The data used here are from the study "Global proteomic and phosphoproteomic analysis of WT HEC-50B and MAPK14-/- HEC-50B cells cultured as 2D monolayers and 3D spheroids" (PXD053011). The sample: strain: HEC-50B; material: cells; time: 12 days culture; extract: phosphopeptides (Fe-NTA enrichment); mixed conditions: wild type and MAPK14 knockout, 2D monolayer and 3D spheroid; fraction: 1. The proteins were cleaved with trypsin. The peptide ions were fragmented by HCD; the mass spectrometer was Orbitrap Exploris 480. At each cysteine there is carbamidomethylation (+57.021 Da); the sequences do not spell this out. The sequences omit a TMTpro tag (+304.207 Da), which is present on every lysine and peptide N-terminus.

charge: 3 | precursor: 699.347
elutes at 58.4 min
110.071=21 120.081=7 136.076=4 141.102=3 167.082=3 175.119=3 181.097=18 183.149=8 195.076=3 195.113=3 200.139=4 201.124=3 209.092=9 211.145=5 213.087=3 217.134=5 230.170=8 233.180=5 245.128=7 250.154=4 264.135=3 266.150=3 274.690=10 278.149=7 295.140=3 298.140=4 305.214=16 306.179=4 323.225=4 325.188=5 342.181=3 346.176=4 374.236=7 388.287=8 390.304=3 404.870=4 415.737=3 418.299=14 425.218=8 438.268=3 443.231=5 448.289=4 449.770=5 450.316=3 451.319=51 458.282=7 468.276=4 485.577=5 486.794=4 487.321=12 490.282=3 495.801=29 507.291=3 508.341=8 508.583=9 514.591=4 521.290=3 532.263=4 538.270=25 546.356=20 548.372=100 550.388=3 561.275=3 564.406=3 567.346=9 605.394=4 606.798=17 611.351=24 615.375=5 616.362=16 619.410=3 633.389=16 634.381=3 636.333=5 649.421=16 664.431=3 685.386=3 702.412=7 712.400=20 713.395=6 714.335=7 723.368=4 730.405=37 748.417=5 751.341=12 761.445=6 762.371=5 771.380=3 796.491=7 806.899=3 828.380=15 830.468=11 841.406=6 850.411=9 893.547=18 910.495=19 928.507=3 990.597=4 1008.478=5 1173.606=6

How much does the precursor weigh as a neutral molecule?
Neutral mass = 3 × (m/z − 1.00728) = 2095.019 Da.

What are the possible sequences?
{"S[+79.9663]LENPT[+79.9663]PPFTPK": "confident"}

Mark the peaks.
m/z 120.081: imm(F)
m/z 274.690: y(2)++
m/z 305.214: whole tag
m/z 342.181: int PPF
m/z 346.176: int PFT
m/z 438.268: y(5)-H2O++
m/z 443.231: int PPFT
m/z 451.319: y(1)+
m/z 486.794: y(6)-H2O++
m/z 487.321: b(2)-H3PO4+
m/z 495.801: y(6)++
m/z 548.372: y(2)+
m/z 616.362: b(3)-H3PO4+
m/z 649.421: y(3)+
m/z 714.335: b(3)+
m/z 730.405: b(4)-H3PO4+
m/z 796.491: y(4)+
m/z 828.380: b(4)+
m/z 893.547: y(5)+
m/z 990.597: y(6)+
m/z 1008.478: b(6)-H3PO4+

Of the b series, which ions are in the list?
b3 and b4.

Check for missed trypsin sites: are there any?
Zero.

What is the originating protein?
Rho guanine nucleotide exchange factor 11 (ARHGEF11, O15085), residues 663 to 674.